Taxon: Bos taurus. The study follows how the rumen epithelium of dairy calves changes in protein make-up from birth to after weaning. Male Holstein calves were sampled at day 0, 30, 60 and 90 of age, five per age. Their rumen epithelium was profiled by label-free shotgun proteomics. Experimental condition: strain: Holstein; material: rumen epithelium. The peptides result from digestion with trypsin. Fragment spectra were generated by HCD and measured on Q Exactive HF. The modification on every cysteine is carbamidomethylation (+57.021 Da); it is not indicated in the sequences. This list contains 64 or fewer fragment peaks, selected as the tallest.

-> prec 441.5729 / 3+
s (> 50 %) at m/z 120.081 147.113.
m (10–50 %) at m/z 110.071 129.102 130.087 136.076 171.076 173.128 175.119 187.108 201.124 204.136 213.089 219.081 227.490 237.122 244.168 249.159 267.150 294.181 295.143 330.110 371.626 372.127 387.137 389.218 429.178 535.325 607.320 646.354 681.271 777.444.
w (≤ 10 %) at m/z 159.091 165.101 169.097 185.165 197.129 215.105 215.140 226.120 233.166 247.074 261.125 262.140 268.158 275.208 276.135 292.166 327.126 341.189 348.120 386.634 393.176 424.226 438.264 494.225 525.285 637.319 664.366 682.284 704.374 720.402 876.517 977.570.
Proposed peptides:
- VDMTVIEPYKK - confident, 99%
PTMs: none
Chemical formula: C60H99N13O18S
Calculated monoisotopic mass: 1321.6952 Da
Bond coverage: 9 of 10
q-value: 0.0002
Source protein: Bcl-2/adenovirus E1B 19 kDa-interacting protein 2-like protein (BNIPL, Q17QP4)
Protein positions: 189-199
Organism: Bos taurus
Fragment annotation:
  129.102 y1-18
  130.087 y1-17
  136.076 imm. Y
  147.113 y1
  187.108 a2
  215.105 b2
  275.208 y2
  330.110 int(DMT-18)
  348.120 int(DMT)
  389.218 int(PYK)
  429.178 b4-18
  438.264 y3
  535.325 y4
  646.354 y5-18
  664.366 y5
  777.444 y6
  876.517 y7
  977.570 y8